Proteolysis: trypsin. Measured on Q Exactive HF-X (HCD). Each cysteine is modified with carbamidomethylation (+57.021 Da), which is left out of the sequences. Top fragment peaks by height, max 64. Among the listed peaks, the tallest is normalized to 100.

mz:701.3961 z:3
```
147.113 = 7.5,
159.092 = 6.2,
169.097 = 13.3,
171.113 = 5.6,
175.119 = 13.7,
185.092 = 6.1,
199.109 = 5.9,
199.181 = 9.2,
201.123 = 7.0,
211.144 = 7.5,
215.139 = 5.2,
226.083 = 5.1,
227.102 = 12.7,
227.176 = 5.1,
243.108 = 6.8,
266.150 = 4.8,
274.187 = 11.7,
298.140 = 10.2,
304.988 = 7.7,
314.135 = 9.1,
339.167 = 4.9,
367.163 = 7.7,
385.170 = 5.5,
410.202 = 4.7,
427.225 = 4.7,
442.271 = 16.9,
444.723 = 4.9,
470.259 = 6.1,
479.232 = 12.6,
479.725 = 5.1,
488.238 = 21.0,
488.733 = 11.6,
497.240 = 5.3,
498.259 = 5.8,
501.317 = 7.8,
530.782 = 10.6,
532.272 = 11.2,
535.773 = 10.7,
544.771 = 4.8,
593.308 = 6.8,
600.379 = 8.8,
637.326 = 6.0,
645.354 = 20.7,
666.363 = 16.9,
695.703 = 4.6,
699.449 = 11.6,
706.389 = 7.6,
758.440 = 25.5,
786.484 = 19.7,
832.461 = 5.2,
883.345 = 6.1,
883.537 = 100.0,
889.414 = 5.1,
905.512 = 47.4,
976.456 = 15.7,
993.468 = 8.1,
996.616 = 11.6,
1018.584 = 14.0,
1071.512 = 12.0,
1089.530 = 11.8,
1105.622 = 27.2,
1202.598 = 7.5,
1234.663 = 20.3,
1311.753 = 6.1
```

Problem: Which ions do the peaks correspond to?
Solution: y1 = 175.119, int(PS) = 185.092, int(IL-CO) = 199.181, int(SI) = 201.123, int(LP) = 211.144, b2-NH3 = 226.083, int(IL) = 227.176, b2 = 243.108, y2 = 274.187, b3-NH3 = 339.167, b4-NH3 = 410.202, b4 = 427.225, y8 2+ = 442.271, b8-H2O 2+ = 444.723, b9-H2O 2+ = 488.238, b9-NH3 2+ = 488.733, b9 2+ = 497.240, y4 = 501.317, b10-H2O 2+ = 544.771, y5 = 600.379, b6-NH3 = 637.326, y6 = 699.449, y7 = 786.484, y8 = 883.537, b8-NH3 = 889.414, b9-NH3 = 976.456, b9 = 993.468, y9 = 996.616, b10-NH3 = 1089.530, b11-NH3 = 1202.598, y12 = 1311.753

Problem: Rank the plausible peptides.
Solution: QNLAQVHDSILPSVVNLVR (prob. 0.99)
Probably co-isolated: APESLFLLEEVR [z=2] - b2 = 169.097, b3 = 298.140, b4 = 385.170, y4 = 532.272, y5 = 645.354, y6 = 758.440, y7 = 905.512, y8 = 1018.584, y9 = 1105.622, y10 = 1234.663